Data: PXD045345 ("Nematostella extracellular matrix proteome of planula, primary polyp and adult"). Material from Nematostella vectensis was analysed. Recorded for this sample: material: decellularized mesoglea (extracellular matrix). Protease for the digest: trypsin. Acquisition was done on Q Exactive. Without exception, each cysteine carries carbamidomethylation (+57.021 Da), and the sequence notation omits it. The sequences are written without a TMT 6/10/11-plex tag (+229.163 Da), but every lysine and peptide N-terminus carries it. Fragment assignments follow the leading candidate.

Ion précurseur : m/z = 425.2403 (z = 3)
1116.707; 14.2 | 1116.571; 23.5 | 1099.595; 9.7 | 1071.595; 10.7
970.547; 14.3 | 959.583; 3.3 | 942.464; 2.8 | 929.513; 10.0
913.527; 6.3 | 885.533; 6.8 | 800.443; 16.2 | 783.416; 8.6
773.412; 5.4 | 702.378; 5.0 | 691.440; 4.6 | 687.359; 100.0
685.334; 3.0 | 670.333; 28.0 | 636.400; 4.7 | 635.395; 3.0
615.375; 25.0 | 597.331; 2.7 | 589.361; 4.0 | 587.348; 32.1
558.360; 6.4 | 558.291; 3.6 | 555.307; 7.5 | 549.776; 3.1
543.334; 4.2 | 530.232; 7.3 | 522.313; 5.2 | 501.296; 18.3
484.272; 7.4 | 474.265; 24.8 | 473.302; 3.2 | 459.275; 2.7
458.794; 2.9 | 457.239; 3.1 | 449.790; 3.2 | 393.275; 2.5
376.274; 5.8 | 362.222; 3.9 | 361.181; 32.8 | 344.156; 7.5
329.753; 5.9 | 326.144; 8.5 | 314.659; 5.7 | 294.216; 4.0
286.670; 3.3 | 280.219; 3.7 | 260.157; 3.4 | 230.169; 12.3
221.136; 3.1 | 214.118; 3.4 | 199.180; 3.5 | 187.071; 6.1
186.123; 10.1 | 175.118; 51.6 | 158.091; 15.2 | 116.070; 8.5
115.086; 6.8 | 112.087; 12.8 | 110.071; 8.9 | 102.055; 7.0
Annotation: y1 (175.118); y3 (361.181); y4 (474.265); y5 (587.348); y6 (702.378); y7 (773.412); y8 (929.513); b2 (501.296); b3^2 (286.670); b4 (687.359); b5 (800.443); b6 (913.527); b7 (970.547); b8 (1099.595); y1-17 (158.091); y3-17 (344.156); y4-17 (457.239); b2-17 (484.272); b3-17 (555.307); b4-17 (670.333); b5-17 (783.416); a2 (473.302); a6 (885.533); a8 (1071.595); internal-AD (187.071); imm. E (102.055); imm. R-17 (112.087); cleaved tag (230.169)
Ranking:
1) DRADLIGER: 99%
Calculated monoisotopic mass: 1272.6989 Da
Cleavages seen: 8 of 8
Protein's organism: Nematostella vectensis
Precursor neutral mass: 1272.699 Da